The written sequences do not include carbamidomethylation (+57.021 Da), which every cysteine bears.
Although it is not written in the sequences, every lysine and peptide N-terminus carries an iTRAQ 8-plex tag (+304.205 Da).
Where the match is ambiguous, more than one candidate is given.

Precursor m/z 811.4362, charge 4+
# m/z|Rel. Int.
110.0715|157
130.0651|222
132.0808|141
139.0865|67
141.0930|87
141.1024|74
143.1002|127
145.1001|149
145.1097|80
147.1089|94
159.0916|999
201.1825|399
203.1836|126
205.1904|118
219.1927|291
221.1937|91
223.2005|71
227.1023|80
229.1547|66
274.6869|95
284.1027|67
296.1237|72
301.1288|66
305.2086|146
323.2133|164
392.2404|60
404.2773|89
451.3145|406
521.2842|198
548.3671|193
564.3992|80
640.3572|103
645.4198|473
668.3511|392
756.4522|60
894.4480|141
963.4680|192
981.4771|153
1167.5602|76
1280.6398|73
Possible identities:
- SEFPESWLWNVEDLKEPPK (very high, 99%)
PTMs: only the fixed ones
Elemental formula: C130[13C]21H228N33[15N]3O42
Calculated monoisotopic mass: 3241.7427 Da
Precursor mass error: -8.3 ppm
Protein: Complement C3 (C3, P01024)
Residues: 765-783
Order not fixed by the main ion series: P4-E5, W9-E16
Peak assignments: 451.31 is y1+ | 548.37 is y2+ | 274.69 is y2++ | 645.42 is y3+ | 323.21 is y3++ | 392.24 is b1+ | 521.28 is b2+ | 668.35 is b3+ | 894.45 is b5+ | 981.48 is b6+ | 1167.56 is b7+ | 1280.64 is b8+ | 756.45 is y4-H2O+ | 963.47 is b6-H2O+ | 640.36 is a3+ | 227.10 is internal-PE | 301.13 is internal-WN | 159.09 is Imm-W | 305.21 is tag ion

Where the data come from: The origin of the sample is Homo sapiens. The digestion used trypsin. Measurements were performed with Q Exactive as the instrument.